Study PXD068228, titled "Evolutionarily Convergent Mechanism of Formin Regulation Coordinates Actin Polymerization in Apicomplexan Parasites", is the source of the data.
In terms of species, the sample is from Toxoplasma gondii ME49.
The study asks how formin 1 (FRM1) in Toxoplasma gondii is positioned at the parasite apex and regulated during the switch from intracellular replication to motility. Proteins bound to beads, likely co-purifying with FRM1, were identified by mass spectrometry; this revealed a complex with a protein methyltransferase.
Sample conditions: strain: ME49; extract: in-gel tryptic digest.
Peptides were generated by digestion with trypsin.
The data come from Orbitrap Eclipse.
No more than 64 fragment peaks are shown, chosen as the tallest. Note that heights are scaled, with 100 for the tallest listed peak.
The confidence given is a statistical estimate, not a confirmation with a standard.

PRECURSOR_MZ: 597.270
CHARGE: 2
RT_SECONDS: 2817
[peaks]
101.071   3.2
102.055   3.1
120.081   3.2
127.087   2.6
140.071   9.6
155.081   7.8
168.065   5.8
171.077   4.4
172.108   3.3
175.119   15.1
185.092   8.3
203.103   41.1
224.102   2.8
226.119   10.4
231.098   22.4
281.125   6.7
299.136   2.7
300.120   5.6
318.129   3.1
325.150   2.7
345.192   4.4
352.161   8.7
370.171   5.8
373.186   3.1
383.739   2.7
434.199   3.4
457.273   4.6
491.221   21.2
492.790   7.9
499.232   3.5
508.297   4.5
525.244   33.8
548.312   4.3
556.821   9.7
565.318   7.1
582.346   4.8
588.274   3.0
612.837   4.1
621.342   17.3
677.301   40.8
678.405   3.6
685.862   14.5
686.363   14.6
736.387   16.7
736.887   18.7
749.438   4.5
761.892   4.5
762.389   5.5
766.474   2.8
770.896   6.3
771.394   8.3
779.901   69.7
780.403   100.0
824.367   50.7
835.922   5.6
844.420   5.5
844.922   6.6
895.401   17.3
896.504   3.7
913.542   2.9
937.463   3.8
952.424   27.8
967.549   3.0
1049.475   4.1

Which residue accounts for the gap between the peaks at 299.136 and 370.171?
The match is alanine (A): gap 71.035, residue mass 71.037.

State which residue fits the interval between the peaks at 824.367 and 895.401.
With a residue mass of 71.037, alanine (A) matches the gap of 71.034.

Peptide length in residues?
Its length is 12 residues.

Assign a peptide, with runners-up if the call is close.
SGPGAFWGSGDR (confidence 99%)

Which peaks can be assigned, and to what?
120.081,imm(F)
175.119,y1
224.102,b3-H2O
226.119,internal-PGA
281.125,b4-H2O
299.136,b4
352.161,b5-H2O
370.171,b5
373.186,internal-PGAF
434.199,y4
491.221,y5
499.232,b6-H2O
525.244,y10++
588.274,prec-H2O++
677.301,y6
824.367,y7
895.401,y8
952.424,y9
1049.475,y10

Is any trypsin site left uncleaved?
None.

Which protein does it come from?
Sin3-associated polypeptide SAP18 (SAP18, S8F3I3), residues 381 to 392.

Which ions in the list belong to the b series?
b4 and b5.